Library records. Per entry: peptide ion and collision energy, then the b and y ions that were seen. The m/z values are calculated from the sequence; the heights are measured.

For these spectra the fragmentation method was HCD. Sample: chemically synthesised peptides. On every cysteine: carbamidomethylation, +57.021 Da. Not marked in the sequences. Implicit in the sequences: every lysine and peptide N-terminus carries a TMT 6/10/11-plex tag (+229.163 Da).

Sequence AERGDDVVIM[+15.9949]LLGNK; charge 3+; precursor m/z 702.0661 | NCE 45
293.6791	2	b3^2
301.2073	3	b1
322.1899	1	b4^2
376.2757	18	y1
379.7034	18	b5^2
430.2499	5	b2
437.2168	100	b6^2
486.7510	22	b7^2
490.3187	8	y2
536.2852	25	b8^2
547.3401	36	y3
586.3510	2	b3
592.8273	12	b9^2
660.4242	18	y4
666.3450	3	b10^2
758.3994	5	b5
773.5082	6	y5
873.4264	32	b6
972.4948	12	b7
1071.5632	11	b8
1184.6472	5	b9

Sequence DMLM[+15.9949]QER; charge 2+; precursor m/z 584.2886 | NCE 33
175.1190	100	y1
345.1971	57	b1
432.2201	7	y3
476.2376	29	b2
589.3217	57	b3
736.3571	14	b4
823.3801	7	y6
993.4583	7	b6

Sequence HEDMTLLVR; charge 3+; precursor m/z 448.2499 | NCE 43
175.1190	67	y1
184.1182	24	b1^2
248.6395	18	b2^2
274.1874	21	y2
301.2052	13	y5^2
306.1530	100	b3^2
367.2291	96	b1
387.2714	46	y3
496.2717	20	b2
500.3555	38	y4
601.4032	27	y5
611.2986	78	b3
732.4437	7	y6
742.3391	6	b4
843.3868	2	b5
847.4706	2	y7

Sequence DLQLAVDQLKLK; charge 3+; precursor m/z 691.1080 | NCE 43
345.1971	100	b1
376.2757	66	y1
423.8125	7	y3^2
458.2812	45	b2
480.3545	9	y4^2
489.3598	43	y2
544.3838	40	y5^2
586.3398	98	b3
601.8973	5	y6^2
651.4315	6	y7^2
686.9500	10	y8^2
699.4238	48	b4
743.4921	6	y9^2
770.4610	42	b5
791.9821	8	b10^2
846.6177	13	y3
864.0634	3	y11^2
869.5294	16	b6
984.5563	29	b7
1087.7604	6	y5
1112.6149	8	b8
1202.7872	6	y6
1225.6990	4	b9
1301.8557	3	y7
1372.8928	4	y8
1485.9769	2	y9